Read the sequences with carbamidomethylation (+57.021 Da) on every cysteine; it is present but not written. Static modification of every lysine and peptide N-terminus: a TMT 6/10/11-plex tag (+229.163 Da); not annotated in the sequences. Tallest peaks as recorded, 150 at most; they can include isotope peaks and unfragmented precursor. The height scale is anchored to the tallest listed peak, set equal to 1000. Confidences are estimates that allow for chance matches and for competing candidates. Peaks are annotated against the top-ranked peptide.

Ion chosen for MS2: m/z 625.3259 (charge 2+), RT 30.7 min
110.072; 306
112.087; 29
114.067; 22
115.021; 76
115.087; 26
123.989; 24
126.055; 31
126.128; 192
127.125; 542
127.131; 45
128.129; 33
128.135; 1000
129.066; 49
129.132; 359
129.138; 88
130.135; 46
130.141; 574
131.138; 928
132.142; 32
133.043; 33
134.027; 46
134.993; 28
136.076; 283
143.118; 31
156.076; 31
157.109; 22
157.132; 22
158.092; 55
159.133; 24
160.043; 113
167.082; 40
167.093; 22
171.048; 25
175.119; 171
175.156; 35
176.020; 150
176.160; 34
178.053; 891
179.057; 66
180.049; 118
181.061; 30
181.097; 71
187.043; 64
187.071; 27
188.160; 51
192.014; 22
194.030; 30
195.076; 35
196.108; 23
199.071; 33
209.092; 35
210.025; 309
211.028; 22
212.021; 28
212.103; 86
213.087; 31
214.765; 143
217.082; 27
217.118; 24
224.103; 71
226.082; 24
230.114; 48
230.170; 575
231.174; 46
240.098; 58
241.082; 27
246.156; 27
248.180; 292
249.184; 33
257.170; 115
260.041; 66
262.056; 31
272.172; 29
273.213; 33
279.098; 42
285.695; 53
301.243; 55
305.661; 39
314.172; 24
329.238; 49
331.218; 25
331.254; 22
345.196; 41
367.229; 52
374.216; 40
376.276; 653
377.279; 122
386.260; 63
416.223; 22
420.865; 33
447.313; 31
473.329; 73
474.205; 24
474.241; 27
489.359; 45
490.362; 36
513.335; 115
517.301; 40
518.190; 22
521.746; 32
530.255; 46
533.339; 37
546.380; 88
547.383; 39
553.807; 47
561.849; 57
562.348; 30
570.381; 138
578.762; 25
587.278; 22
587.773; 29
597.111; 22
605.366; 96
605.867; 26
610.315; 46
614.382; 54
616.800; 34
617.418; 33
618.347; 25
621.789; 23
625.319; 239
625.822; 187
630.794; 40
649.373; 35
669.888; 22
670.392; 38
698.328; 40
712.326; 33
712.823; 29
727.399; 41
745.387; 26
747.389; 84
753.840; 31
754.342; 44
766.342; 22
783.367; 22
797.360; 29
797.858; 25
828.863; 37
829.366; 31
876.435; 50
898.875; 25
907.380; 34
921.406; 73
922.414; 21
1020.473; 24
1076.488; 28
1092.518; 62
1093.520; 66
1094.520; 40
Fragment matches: 175.119 -> y1 +R, 246.156 -> y2 +A, 374.216 -> y3 +Q, 921.406 -> y8, 329.238 -> b1 +V, 386.260 -> b2 +G, 517.301 -> b3 +M, 618.347 -> b4 +T, 747.389 -> b5 +E, 876.435 -> b6 +E, 157.109 -> y1-18, 158.092 -> y1-17, 301.243 -> a1, 112.087 -> imm R-17, 230.170 -> intact tag, 126.128 -> reporter ion, 127.125 -> reporter ion, 127.131 -> reporter ion, 128.129 -> reporter ion, 128.135 -> reporter ion, 129.132 -> reporter ion, 129.138 -> reporter ion, 130.135 -> reporter ion, 130.141 -> reporter ion, 131.138 -> reporter ion, 132.142 -> reporter ion 13C, 231.174 -> intact tag 13C, 922.414 -> y8 13C
Candidate: VGMTEEQAR
Match confidence: 90%
PTMs: only the fixed ones
Elemental formula: C48[13C]4H89N14[15N]O18S
Calculated monoisotopic mass: 1248.6335 Da
Precursor error: +3.0 ppm
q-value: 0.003
Precursor neutral mass: 1248.637 Da
Order not shown by the fragments: none

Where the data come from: Digestion was done with trypsin.